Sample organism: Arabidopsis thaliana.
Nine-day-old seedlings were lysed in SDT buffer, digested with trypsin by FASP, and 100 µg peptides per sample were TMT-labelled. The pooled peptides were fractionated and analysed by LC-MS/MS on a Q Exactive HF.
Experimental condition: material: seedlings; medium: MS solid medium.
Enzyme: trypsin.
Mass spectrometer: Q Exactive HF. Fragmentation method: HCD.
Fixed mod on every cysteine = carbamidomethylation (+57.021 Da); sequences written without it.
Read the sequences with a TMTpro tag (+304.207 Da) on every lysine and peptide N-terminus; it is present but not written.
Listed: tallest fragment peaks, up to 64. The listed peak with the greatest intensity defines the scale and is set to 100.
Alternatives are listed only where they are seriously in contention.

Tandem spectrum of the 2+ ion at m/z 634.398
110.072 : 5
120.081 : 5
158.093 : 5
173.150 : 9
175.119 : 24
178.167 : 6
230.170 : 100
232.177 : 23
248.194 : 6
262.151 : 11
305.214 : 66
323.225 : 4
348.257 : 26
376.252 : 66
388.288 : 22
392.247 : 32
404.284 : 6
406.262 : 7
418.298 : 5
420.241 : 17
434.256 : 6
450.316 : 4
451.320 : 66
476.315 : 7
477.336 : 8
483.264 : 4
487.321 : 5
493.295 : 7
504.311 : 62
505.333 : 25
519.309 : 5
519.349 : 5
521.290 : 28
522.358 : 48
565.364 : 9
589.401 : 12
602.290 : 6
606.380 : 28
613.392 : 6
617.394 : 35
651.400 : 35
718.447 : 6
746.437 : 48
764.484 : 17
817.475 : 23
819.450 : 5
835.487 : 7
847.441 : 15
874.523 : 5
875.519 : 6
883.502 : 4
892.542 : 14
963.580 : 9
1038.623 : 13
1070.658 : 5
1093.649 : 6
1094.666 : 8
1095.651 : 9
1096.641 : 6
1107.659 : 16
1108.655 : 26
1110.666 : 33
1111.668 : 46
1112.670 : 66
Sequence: AIAGEAK
Confidence in the match: 75%
Observed mass: 1266.781 Da
Peak assignments: tag ion 305.214, a1 348.257, b1 376.252, y1 451.320, y2-NH3 505.333, y2 522.358, a4 589.401, b4 617.394, y3 651.400, a5 718.447, b5 746.437, b6 817.475, y6-NH3 875.519, y6 892.542